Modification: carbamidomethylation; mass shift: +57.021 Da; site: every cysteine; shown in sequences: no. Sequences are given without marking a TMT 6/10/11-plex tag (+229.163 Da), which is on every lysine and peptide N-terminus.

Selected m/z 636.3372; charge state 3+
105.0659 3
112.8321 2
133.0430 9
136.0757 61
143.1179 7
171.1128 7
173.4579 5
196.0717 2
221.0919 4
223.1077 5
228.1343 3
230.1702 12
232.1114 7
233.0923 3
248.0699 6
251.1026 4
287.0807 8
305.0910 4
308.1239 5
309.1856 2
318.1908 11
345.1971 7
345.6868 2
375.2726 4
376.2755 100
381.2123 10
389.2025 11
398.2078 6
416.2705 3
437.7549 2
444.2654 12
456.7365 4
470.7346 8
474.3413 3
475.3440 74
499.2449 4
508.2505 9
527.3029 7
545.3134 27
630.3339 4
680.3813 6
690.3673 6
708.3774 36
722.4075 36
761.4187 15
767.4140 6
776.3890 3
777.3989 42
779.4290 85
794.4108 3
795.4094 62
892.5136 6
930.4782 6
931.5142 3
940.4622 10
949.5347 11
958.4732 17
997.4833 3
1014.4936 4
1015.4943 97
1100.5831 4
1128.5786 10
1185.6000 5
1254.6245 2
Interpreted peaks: 376.2755 y1 +K; 475.3440 y2 +V; 318.1908 y3²⁺ +C; 722.4075 y4 +S; 779.4290 y5 +G; 892.5136 y6 +L; 949.5347 y7 +G; 345.1971 b1 +D; 444.2654 b2 +V; 545.3134 b3 +T; 708.3774 b4 +Y; 795.4094 b5 +S; 958.4732 b6 +Y; 1015.4943 b7 +G; 1128.5786 b8 +L; 1185.6000 b9 +G; 761.4187 y5-H2O; 381.2123 y5-H2O²⁺; 437.7549 y6-H2O²⁺; 527.3029 b3-H2O; 690.3673 b4-H2O; 777.3989 b5-H2O; 940.4622 b6-H2O; 997.4833 b7-H2O; 1254.6245 b10-H2O; 416.2705 a2; 680.3813 a4; 767.4140 a5; 930.4782 a6; 1100.5831 a8; 630.3339 precursor-H2O³⁺; 143.1179 internal GL-CO; 171.1128 internal GL; 221.0919 internal YG; 223.1077 internal YS-CO; 228.1343 internal GLG; 233.0923 internal YS-H2O; 248.0699 internal SC; 251.1026 internal YS; 287.0807 internal GSC-H2O; 305.0910 internal GSC; 308.1239 internal SYG; 133.0430 imm C(cam); 136.0757 imm Y; 230.1702 intact tag
Top candidate: DVTYSYGLGSCVK
Probability: 0.99
PTMs: only the fixed ones; Molecular formula: C79[13C]8H137N17[15N]2O26S; Error: -0.7 ppm; Explained intensity: 91%; From protein: Outer dense fiber protein 1 (ODF1, Q14990); Taxon: Homo sapiens; Observed mass: 1905.990 Da; Stretches of unproven order: none

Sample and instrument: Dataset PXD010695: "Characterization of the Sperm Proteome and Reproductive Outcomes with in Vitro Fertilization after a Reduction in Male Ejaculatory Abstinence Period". Species sampled: Homo sapiens. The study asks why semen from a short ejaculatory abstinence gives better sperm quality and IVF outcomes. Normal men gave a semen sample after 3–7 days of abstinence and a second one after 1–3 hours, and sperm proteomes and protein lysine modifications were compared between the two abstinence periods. Digest: trypsin. MS instrument: Orbitrap Fusion | fragmentation: HCD.